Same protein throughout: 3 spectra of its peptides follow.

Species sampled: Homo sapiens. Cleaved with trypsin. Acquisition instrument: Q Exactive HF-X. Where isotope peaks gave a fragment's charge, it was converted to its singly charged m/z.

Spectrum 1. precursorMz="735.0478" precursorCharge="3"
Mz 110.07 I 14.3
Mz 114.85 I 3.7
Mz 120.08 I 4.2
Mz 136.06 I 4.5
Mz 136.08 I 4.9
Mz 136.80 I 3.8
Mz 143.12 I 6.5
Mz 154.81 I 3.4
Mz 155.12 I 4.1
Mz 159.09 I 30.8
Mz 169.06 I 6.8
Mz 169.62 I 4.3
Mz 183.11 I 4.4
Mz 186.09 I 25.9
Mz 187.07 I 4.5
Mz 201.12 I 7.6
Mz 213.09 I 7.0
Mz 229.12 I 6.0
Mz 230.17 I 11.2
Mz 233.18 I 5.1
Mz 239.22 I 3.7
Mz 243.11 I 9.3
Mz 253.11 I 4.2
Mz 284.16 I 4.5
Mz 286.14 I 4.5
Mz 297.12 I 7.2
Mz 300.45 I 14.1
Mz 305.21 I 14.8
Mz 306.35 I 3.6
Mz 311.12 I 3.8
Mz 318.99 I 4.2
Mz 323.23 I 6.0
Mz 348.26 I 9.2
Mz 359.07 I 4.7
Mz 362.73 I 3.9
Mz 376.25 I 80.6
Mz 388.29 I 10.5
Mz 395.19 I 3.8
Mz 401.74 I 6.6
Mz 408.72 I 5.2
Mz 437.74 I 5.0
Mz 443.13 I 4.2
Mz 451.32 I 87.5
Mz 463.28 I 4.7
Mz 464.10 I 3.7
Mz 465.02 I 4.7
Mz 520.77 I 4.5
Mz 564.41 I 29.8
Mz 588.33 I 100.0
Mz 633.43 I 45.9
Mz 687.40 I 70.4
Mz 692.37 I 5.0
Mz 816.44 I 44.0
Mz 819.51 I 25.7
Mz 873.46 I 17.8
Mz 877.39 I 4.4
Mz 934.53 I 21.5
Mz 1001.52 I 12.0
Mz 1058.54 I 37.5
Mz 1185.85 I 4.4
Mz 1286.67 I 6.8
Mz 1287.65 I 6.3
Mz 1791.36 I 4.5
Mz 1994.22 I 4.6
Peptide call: (tmtpro)-APDVEGQGLDWS(ph)LK(tmtpro) 99%
Peaks accounted for: 159.09 immonium W; 169.06 internal EG-H2O; 186.09 internal GQ; 187.07 internal EG; 201.12 internal VE-CO; 213.09 internal PD; 229.12 internal VE; 243.11 internal GQG; 286.14 internal VEG; 305.21 whole tag; 348.26 a1; 376.25 b1; 451.32 y1; 564.41 y2; 588.33 b3; 633.43 y3-H3PO4; 687.40 b4; 816.44 b5; 819.51 y4-H3PO4; 873.46 b6; 934.53 y5-H3PO4; 1001.52 b7; 1058.54 b8; 1286.67 b10

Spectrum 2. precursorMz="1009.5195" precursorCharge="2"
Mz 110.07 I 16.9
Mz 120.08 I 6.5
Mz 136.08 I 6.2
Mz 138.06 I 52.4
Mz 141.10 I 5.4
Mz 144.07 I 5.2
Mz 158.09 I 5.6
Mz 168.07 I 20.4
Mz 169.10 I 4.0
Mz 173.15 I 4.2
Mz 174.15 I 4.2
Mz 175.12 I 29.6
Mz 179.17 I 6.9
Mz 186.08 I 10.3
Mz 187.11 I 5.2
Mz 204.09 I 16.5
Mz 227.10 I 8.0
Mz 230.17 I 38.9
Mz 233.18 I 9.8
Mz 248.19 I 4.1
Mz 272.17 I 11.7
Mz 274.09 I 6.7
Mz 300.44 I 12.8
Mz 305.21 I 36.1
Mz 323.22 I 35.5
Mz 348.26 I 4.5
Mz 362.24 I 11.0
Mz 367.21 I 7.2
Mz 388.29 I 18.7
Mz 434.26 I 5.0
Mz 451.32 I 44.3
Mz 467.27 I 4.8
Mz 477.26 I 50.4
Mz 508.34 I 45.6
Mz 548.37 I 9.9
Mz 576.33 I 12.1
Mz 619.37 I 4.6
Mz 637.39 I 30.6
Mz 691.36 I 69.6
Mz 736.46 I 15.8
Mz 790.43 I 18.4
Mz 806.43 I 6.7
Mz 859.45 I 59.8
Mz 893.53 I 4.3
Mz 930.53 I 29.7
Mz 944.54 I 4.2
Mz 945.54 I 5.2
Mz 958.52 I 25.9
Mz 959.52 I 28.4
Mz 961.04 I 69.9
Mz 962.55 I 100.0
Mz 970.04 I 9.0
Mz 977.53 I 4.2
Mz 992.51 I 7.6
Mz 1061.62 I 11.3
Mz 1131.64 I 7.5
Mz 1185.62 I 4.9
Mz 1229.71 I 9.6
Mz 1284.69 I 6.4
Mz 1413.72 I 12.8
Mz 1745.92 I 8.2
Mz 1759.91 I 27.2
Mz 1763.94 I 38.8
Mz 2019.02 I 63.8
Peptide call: (tmtpro)-GDVDVS(ph)VPEVEGK(tmtpro) 99%
Peaks accounted for: 227.10 internal PE; 305.21 whole tag; 362.24 b1; 451.32 y1; 477.26 b2; 508.34 y2; 576.33 b3; 619.37 y3-H2O; 637.39 y3; 691.36 b4; 736.46 y4; 790.43 b5; 859.45 b6-H3PO4; 944.54 y6-H2O; 958.52 b7-H3PO4; 959.52 b7-H3PO4 13C; 962.55 y6; 1061.62 y7; 1229.71 y9-H3PO4

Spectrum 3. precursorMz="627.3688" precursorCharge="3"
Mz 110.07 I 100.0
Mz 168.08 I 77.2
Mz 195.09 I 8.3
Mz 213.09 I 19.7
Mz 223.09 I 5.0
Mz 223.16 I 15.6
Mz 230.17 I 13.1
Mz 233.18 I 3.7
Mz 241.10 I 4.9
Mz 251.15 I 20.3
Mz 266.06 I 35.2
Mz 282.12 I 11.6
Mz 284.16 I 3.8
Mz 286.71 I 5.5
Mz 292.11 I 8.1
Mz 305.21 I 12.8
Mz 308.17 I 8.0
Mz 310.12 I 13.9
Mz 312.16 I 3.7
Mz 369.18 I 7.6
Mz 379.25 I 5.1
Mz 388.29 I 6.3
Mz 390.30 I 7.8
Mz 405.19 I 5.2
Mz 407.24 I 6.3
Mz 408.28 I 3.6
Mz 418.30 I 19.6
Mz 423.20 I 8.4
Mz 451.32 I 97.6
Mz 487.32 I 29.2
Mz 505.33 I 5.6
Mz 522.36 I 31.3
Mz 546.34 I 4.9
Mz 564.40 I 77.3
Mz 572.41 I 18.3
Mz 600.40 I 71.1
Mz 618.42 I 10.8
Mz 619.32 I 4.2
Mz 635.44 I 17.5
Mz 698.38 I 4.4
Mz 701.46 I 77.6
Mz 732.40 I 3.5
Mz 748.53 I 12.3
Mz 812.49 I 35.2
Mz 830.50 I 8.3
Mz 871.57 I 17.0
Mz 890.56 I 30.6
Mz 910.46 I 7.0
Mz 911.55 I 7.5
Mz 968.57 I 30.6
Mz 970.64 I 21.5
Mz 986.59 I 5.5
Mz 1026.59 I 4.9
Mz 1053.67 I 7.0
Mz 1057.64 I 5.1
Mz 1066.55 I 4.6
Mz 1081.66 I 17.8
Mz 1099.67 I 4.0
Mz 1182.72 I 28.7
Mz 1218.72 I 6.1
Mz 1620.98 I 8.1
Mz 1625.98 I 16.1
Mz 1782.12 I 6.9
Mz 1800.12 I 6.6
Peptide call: (tmtpro)-IS(ph)IPDVGLHLK(tmtpro) 99%
Peaks accounted for: 110.07 immonium H; 213.09 internal PD; 223.16 internal LH-CO; 251.15 internal LH; 305.21 whole tag; 308.17 internal GLH; 312.16 internal PDV; 369.18 internal PDVG; 390.30 a1; 407.24 internal VGLH; 418.30 b1; 451.32 y1; 487.32 b2-H3PO4; 564.40 y2; 600.40 b3-H3PO4; 619.32 internal PDVGLH; 698.38 b3; 701.46 y3; 812.49 b5-H3PO4; 871.57 y5; 910.46 b5; 911.55 b6-H3PO4; 968.57 b7-H3PO4; 970.64 y6; 1066.55 b7; 1081.66 b8-H3PO4; 1182.72 y8; 1218.72 b9-H3PO4

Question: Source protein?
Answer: Neuroblast differentiation-associated protein AHNAK (AHNAK, Q09666).